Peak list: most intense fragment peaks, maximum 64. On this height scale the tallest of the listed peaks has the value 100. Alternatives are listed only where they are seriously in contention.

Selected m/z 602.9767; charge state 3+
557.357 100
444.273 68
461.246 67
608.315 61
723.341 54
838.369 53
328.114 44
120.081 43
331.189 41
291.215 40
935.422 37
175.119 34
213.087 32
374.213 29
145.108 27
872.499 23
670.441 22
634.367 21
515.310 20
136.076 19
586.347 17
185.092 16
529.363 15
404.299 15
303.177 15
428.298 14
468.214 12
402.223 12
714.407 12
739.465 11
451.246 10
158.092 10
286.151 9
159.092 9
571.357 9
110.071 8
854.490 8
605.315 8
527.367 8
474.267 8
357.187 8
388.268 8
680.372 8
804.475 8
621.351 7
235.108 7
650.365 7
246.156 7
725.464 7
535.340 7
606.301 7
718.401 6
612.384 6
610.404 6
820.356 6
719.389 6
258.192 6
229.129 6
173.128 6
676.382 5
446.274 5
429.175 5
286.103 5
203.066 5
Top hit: (+144.10)-WLLLSDPDDFSAGAR - 0.99
Calculated monoisotopic mass: 1805.9070 Da; Organism: Mus musculus; Precursor neutral mass: 1805.908 Da; Residues whose order the peaks leave open: S5-D6
Explained peaks:
y1 175.119
y2 246.156
y3 303.177
y4 374.213
y5 461.246
y6 608.315
y7 723.341
y8 838.369
y9 935.422
y9 2+ 468.214
b1 331.189
b2 444.273
b3 557.357
b4 670.441
b6 872.499
y1-NH3 158.092
y2-NH3 229.129
y3-NH3 286.151
y4-NH3 357.187
y8-H2O 820.356
b5-H2O 739.465
b6-H2O 854.490
a3 529.363
internal DP-CO 185.092
internal SD 203.066
internal DP 213.087
internal FS 235.108
internal DPD 328.114
immonium F 120.081
immonium W 159.092
cleaved tag 145.108

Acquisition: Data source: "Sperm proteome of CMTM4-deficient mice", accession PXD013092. Sample: Mus musculus. Sample conditions: material: sperm; itraq mix: Cmtm4 knockout and wild type. Proteins were proteolysed with trypsin. Acquisition instrument: Q Exactive.